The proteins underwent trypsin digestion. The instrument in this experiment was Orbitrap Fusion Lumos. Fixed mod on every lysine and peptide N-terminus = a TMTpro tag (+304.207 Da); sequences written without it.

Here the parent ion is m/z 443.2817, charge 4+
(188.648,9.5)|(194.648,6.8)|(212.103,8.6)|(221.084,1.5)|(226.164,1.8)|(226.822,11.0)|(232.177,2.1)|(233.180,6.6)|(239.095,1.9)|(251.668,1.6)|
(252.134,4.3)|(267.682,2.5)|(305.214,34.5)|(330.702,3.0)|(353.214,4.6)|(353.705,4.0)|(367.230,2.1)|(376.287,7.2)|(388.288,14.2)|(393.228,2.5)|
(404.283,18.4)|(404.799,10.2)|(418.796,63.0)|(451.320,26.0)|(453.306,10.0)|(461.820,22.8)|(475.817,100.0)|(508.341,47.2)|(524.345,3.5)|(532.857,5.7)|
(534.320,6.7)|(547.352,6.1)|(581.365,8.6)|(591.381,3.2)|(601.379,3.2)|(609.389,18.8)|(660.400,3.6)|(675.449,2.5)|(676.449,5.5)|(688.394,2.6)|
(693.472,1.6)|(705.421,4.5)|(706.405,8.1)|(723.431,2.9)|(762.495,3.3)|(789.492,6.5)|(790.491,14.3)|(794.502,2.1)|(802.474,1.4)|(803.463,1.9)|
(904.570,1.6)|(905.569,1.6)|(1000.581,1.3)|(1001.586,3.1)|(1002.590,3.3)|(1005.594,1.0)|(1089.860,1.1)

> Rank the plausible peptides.
#1 VKNPNTGK: 99%

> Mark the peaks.
475.82 b3^2+, 418.80 b2^2+, 508.34 y2, 305.21 tag ion, 451.32 y1, 609.39 y3, 404.28 b1, 581.37 b5^2+, 212.10 int. NP, 706.41 y4-17, 376.29 a1, 547.35 int. KN, 353.21 y4-18^2+, 705.42 y4-18, 353.71 y4-17^2+, 660.40 b7^2+, 524.35 b4^2+, 591.38 y3-18, 723.43 y4, 803.46 y5-17, 226.16 y1^2+, 802.47 y5-18

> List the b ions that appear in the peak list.
b1, b2, b3, b4, b5 and b7.

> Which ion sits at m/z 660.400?
The ion b7^2+ accounts for m/z 660.400: the first 7 residues (VKNPNTG), charge 2+.

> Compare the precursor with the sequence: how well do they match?
We calculate m/z 443.2818, so the error is -0.2 ppm.

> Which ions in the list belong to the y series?
y1, y2, y3 and y4.